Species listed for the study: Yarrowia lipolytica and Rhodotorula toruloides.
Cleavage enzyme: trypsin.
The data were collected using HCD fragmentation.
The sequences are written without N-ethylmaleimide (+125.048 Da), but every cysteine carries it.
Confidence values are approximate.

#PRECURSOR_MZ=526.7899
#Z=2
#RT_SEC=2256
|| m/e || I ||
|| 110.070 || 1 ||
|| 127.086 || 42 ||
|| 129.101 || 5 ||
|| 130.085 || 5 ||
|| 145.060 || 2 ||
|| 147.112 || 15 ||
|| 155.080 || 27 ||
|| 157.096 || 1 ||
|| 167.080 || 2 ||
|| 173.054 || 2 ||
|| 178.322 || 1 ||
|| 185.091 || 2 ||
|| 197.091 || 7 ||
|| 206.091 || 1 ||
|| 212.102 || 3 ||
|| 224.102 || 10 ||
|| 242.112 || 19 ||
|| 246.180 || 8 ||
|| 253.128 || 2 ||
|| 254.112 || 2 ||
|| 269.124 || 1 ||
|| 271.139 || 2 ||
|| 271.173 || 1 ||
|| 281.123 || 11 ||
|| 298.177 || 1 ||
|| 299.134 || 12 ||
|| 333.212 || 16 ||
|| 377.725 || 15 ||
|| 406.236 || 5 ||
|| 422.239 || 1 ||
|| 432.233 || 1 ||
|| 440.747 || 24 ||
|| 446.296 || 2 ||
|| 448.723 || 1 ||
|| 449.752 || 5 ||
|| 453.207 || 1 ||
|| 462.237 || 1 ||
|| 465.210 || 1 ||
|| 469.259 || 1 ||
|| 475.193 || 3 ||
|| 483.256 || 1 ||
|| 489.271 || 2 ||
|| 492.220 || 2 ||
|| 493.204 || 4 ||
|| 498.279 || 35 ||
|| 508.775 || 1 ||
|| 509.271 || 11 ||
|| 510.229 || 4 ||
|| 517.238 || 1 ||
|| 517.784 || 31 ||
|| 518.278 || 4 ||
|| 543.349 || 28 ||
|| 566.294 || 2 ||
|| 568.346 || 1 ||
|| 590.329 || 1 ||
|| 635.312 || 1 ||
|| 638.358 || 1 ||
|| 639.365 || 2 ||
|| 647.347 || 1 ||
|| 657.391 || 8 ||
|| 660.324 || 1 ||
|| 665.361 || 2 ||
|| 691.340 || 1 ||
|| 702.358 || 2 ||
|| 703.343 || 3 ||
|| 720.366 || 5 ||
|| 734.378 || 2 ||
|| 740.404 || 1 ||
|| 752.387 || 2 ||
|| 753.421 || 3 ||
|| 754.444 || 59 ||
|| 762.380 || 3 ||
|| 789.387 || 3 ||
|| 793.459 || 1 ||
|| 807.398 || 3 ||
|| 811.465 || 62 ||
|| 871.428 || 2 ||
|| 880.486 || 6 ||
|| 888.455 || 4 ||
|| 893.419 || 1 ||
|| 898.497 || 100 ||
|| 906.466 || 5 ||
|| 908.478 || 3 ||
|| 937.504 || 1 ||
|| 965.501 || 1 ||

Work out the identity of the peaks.
127.09 a2+, 129.10 y1-H2O+, 130.09 y1-NH3+, 145.06 internal SG, 147.11 y1+, 155.08 b2+, 157.10 internal PS-CO, 167.08 internal PS-H2O, 185.09 internal PS, 212.10 internal PN, 224.10 b3-H2O+, 242.11 b3+, 246.18 y2+, 269.12 internal GPN, 271.14 a4+, 281.12 b4-H2O+, 298.18 internal PLS, 299.13 b4+, 333.21 y3+, 377.73 y7++, 406.24 y8++, 422.24 internal PNPL, 440.75 y9-H2O++, 446.30 y4+, 449.75 y9++, 453.21 internal PSGPN, 489.27 y10-H2O++, 492.22 b6-H2O+, 493.20 b6-NH3+, 498.28 y10++, 509.27 internal PNPLS, 510.23 b6+, 517.78 precursor-H2O++, 518.28 precursor-NH3++, 543.35 y5+, 657.39 y6+, 702.36 b8-H2O+, 703.34 b8-NH3+, 720.37 b8+, 754.44 y7+, 789.39 b9-H2O+, 793.46 y8-H2O+, 807.40 b9+, 811.47 y8+, 880.49 y9-H2O+, 888.46 b10-H2O+, 898.50 y9+, 906.47 b10+

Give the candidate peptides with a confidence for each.
GPSGPNPLSVK
Confidence: 0.99